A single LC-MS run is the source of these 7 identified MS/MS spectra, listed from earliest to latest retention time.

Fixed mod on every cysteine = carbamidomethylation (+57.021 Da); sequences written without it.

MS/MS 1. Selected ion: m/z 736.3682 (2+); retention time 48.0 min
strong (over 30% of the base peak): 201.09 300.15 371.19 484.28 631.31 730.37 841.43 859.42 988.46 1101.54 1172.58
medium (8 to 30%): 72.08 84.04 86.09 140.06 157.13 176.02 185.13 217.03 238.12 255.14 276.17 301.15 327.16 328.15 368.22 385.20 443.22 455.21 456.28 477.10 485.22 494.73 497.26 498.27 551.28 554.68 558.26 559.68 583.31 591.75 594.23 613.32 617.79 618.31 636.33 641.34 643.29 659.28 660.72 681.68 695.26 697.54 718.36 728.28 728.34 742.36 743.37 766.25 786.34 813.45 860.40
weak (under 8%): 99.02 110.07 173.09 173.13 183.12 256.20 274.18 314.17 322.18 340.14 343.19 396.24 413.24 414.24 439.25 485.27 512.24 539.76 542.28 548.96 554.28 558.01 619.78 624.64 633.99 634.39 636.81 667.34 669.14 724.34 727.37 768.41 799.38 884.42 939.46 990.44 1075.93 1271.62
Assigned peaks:
276.17  y2 +TR
631.31  y5 +PEE
730.37  y6 +V
859.42  y7 +E
988.46  y8 +E
494.73  y8++
1101.54  y9 +I
551.28  y9++
1172.58  y10 +A
636.33  y11++ +V
201.09  b2 +AE
300.15  b3 +V
371.19  b4 +A
484.28  b5 +I
613.32  b6 +E
742.36  b7 +E
841.43  b8 +V
724.34  b7-H2O
173.09  a2
343.19  a4
456.28  a5
727.37  parent-H2O++
157.13  internal AI-CO
185.13  internal AI
314.17  internal AIE
413.24  internal EVAI
72.08  V immonium
86.09  L/I immonium
Candidate: AEVAIEEVPEETR
Conf.: 99%

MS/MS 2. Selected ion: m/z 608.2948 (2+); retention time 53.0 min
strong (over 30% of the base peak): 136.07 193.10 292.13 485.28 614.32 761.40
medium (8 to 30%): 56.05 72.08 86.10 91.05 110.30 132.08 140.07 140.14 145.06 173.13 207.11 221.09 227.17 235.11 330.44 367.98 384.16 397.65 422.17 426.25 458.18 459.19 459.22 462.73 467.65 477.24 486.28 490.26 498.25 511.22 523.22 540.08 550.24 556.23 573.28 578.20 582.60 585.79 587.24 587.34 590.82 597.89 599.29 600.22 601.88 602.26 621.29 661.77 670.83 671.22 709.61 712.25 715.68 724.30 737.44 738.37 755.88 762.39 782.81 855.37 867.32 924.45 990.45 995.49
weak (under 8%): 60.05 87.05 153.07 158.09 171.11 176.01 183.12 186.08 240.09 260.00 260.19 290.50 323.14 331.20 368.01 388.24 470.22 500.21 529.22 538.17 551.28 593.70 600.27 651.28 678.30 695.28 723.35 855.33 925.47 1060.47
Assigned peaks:
485.28  y4
614.32  y5 +E
761.40  y6 +F
924.45  y7 +Y
462.73  y7++
995.49  y8 +A
498.25  y8++
221.09  b2 +GY
292.13  b3 +A
602.26  b5 +YF
193.10  a2
599.29  parent-H2O++
511.22  internal AYFE
72.08  V immonium
136.07  Y immonium
Candidate: GYAYFEPNVR
Conf.: 99%

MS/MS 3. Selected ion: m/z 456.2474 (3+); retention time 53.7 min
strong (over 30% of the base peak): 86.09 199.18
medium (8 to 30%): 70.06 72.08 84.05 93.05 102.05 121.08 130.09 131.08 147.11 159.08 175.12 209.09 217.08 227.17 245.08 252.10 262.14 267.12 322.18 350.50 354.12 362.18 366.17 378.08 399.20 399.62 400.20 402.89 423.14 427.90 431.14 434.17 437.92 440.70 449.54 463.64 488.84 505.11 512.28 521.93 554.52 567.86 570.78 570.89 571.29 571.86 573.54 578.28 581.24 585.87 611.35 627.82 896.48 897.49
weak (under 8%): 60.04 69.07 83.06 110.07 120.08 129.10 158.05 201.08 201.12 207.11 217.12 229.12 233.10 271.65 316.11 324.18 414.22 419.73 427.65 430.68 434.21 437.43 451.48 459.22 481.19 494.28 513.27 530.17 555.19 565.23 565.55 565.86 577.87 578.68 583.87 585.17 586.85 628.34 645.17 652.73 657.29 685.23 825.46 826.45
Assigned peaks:
147.11  y1 +K
262.14  y2 +D
399.20  y3 +H
512.28  y4 +L
611.35  y5 +V
825.46  y7 +DV
896.48  y8 +A
513.27  y9++ +E
570.78  y10++ +D
227.17  b2 +LI
130.09  y1-NH3
494.28  y4-H2O
199.18  a2
316.11  internal DEA
366.17  internal LHD
431.14  internal DEAD
72.08  V immonium
86.09  L/I immonium
102.05  E immonium
110.07  H immonium
Candidate: LIDEADVVLHDK
Conf.: 99%

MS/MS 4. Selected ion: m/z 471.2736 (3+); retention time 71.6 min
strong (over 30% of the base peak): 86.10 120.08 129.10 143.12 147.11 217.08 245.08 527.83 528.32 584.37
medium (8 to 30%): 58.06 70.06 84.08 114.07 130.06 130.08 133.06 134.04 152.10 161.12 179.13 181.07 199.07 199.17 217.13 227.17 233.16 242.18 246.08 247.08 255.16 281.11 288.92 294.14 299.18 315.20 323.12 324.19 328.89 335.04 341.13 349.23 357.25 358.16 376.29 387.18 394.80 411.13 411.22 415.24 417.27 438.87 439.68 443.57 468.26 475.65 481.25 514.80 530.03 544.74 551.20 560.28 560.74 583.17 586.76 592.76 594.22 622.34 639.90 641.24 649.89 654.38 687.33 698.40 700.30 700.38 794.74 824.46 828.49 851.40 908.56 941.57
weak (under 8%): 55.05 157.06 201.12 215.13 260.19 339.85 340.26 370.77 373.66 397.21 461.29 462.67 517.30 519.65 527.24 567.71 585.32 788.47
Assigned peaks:
147.11  y1 +K
260.19  y2 +L
357.25  y3 +P
179.13  y3++
700.38  y6 +DDL
828.49  y7 +K
941.57  y8 +L
527.83  y9++ +L
584.37  y10++ +I
245.08  b2 +DE
358.16  b3 +I
242.18  y2-H2O
639.90  y11-H2O++
217.08  a2
340.26  internal ILL
70.06  P immonium
84.08  K-NH3 immonium
86.10  L/I immonium
Candidate: DEILLKDDLPLK
Conf.: 99%

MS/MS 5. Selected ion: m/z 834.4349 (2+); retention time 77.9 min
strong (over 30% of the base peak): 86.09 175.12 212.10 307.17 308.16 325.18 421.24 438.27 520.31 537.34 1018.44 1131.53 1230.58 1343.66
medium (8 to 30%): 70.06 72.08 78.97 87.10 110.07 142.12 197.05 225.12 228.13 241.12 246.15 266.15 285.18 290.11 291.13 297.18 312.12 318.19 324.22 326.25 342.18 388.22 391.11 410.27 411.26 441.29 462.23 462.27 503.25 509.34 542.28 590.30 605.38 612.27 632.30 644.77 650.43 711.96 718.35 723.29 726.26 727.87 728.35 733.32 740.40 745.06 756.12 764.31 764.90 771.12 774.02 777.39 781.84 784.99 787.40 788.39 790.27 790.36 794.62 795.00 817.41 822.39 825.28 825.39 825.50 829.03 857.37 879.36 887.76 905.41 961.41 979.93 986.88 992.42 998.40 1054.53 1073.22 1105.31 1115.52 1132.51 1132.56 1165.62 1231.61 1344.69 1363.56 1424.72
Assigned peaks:
175.12  y1 +R
246.15  y2 +A
388.22  y4 +AA
503.25  y5 +D
788.39  y8 +ADV
1018.44  y10 +DD
1131.53  y11 +L
1230.58  y12 +V
1343.66  y13 +L
212.10  b2 +NP
325.18  b3 +L
438.27  b4 +L
537.34  b5 +V
650.43  b6 +L
1165.62  b11
307.17  b3-H2O
308.16  b3-NH3
421.24  b4-NH3
520.31  b5-NH3
410.27  a4
509.34  a5
70.06  P immonium
72.08  V immonium
86.09  L/I immonium
Candidate: NPLLVLDDADVDAAAR
Conf.: 99%

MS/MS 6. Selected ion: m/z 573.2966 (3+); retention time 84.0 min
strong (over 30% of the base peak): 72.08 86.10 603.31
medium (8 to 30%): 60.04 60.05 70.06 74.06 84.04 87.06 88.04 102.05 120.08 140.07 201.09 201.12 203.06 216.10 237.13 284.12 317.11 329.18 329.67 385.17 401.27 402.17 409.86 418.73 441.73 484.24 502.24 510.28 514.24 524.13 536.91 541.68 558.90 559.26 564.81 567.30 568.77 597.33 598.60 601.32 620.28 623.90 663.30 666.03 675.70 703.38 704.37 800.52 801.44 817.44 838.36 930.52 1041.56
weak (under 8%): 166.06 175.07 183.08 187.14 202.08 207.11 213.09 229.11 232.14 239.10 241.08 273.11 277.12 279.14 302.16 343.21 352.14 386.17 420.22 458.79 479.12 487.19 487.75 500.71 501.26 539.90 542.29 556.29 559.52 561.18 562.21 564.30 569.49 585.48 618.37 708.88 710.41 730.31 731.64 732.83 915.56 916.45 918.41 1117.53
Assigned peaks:
603.31  y5
302.16  y5++
801.44  y7 +VV
1117.53  y10 +SND
708.88  y13++ +TVV
203.06  b2 +DS
502.24  b5 +VTV
601.32  b6 +V
284.12  b3-H2O
385.17  b4-H2O
484.24  b5-H2O
88.04  a1
175.07  a2
317.11  internal SND
72.08  V immonium
84.04  E-H2O immonium
86.10  L/I immonium
87.06  N immonium
102.05  E immonium
Candidate: DSVTVVSNDVVDALER
Conf.: 90%

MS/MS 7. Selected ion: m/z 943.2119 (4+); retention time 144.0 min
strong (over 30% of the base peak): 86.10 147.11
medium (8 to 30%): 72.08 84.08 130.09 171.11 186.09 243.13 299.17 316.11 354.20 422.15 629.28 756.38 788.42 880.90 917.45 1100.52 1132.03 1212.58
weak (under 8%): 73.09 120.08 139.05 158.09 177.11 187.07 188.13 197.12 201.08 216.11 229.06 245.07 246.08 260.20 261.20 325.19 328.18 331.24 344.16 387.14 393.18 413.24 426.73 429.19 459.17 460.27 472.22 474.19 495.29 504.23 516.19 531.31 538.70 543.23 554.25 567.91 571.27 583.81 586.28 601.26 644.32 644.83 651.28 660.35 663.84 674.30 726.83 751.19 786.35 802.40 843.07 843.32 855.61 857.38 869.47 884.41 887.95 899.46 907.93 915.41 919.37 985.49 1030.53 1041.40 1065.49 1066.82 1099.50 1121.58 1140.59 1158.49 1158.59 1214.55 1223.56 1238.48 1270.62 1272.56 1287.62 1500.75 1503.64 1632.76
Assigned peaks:
147.11  y1 +K
260.20  y2 +I
331.24  y3 +A
460.27  y4 +E
531.31  y5 +A
660.35  y6 +E
788.42  y7 +Q
917.45  y8 +E
1030.53  y9 +L
1158.59  y10 +Q
1287.62  y11 +E
644.32  y11++
1500.75  y13 +NV
243.13  b2 +EL
413.24  b4 +LG
756.38  b7 +LDD
869.47  b8 +I
1099.50  b10 +DD
1212.58  b11 +I
130.09  y1-NH3
899.46  y8-H2O
1140.59  y10-H2O
1270.62  y11-NH3
907.93  y16-NH3++
1065.49  y19-NH3++
1214.55  y22-NH3++
171.11  internal LG
186.09  internal GQ
299.17  internal LGQ
316.11  internal DEA
459.17  internal DDID
72.08  V immonium
84.08  K-NH3 immonium
86.10  L/I immonium
Candidate: ELLGLDDIDDILGQIDEAAEMNVEQLEQEAEAIK
Conf.: 98%

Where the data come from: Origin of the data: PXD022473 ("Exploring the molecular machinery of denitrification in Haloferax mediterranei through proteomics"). Biological source: Haloferax mediterranei ATCC 33500. Experimental condition: strain: R-4 (ATCC 33500); material: membrane fraction (detergent micelles); genotype: wild type; treatment: anaerobic with 50 mM nitrate (denitrifying); time: 6 days anaerobic incubation; medium: 20% salt water with 0.5% yeast extract; extract: Triton X-100 solubilised membrane proteins; method: reversed-phase peptide LC, positive ESI QTOF, Auto MS/MS. The proteins underwent trypsin digestion. For these spectra the fragmentation method was CID.